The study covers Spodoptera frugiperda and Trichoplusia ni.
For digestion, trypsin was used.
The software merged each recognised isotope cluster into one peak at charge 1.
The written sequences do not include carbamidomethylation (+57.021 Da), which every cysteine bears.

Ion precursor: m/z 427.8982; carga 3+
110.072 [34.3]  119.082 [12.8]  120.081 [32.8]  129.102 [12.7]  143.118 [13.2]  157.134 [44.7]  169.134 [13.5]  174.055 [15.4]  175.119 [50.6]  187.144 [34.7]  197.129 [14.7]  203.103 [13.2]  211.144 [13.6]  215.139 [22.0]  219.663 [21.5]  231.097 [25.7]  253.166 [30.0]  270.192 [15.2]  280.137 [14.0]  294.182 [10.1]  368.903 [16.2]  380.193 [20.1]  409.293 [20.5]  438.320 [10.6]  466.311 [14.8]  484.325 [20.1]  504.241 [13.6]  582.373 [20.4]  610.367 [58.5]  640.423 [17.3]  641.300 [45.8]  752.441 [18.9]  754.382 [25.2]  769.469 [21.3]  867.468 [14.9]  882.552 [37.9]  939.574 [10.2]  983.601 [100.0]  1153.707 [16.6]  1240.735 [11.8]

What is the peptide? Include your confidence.
AITEILHEAER
Estimated confidence: secure, 99%
Other possibilities: -

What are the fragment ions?
- immonium H, 110.072
- a(2)+, 157.134
- y(1)+, 175.119
- int LHE, 380.193
- y(4)+, 504.241
- y(5)+, 641.300
- y(6)+, 754.382
- y(7)+, 867.468

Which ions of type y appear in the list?
y1, y4, y5, y6 and y7.